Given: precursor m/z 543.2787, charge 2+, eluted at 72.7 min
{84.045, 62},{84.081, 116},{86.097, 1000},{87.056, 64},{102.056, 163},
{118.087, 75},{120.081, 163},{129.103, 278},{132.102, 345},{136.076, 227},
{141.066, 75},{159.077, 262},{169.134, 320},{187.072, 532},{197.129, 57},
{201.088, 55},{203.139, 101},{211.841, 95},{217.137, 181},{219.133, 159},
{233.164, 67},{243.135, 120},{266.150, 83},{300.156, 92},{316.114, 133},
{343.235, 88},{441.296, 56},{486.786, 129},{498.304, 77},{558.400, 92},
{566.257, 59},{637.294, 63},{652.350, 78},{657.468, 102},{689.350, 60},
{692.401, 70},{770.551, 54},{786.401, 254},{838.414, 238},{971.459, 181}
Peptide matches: {"GELPPASSGSAL": 0.90}
Modified residues: none
Chemical formula: C46H76N12O18
Theoretical neutral mass: 1084.5401 Da
Error: +2.6 ppm
Intensity explained: 48%
Labelled peaks: imm L/I at 86.10, b2 at 187.07, y1 at 132.10, a2 at 159.08, y9 at 786.40, imm E at 102.06, int(EL) at 243.14, y2 at 203.14, b3 at 300.16, int(PPA) at 266.15, imm E-H2O at 84.05, y8 at 689.35

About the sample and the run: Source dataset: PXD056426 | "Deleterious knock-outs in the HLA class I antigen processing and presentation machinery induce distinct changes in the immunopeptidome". Sample: Homo sapiens. Experimental condition: strain: HAP1; material: cultured cells; extract: HLA class I immunopeptides (W6/32 immunoprecipitation). Take into account that no protease digestion was applied to these peptides. Acquisition: HCD on Q Exactive HF.